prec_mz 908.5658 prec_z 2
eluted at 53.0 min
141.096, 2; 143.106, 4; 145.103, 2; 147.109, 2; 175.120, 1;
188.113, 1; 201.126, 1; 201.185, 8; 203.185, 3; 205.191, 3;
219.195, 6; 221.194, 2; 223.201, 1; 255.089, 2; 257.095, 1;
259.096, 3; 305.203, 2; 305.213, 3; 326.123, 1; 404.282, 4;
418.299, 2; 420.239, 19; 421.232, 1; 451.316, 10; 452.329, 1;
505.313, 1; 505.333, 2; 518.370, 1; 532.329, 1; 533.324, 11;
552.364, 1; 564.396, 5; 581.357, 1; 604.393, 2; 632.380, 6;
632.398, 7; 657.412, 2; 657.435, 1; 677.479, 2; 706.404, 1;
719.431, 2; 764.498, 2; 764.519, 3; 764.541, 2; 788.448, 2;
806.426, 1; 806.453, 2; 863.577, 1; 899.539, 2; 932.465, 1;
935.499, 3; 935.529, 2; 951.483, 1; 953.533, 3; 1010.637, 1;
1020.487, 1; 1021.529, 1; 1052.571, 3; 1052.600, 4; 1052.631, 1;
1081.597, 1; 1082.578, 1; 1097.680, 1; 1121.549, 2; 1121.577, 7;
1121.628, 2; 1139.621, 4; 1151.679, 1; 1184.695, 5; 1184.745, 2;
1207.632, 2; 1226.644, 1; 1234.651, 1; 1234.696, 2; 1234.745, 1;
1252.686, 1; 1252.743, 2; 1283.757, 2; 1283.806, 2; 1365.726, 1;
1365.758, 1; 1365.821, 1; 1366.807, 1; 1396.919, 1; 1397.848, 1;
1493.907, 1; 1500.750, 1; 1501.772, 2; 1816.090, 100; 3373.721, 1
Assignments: 1816.090: precursor; 420.239: b1; 533.324: b2; 451.316: y1; 632.398: b3; 564.396: y2; 1139.621: b8; 1052.600: b7; 764.519: y4; 953.533: b6; 305.213: whole tag; 935.499: b6-H2O; 719.431: b4; 788.448: b5-H2O; 806.453: b5; 604.393: a3; 1121.628: b8-H2O; 1234.696: b9-H2O; 899.539: precursor-H2O 2+; 677.479: y3; 1283.806: y9; 505.333: a2; 1097.680: y7; 863.577: y5; 1252.686: b9; 1010.637: y6
Peptide call: (+304.21)-DLVSSFVSILK(+304.21) - firm
Mods: an iTRAQ 8-plex tag on the N-terminus and an iTRAQ 8-plex tag on K11; Formula: C70[13C]14H142N18[15N]2O23; Share of listed intensity explained: 61%; Bond coverage: 10 of 10; Source protein: AP-4 complex subunit epsilon (Ahy_Scaffold1g107287, A0A444WV44); Residues: 231-241; Taxon: Arachis hypogaea; Precursor neutral mass: 1815.117 Da

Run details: Sample organism: Arachis hypogaea. Recorded for this sample: run type: fraction series; material: shell; extract: high-pH reversed-phase peptide fraction; itraq channels: mixed treatment conditions. Proteolysis: trypsin. The mass spectrometer was TripleTOF 5600.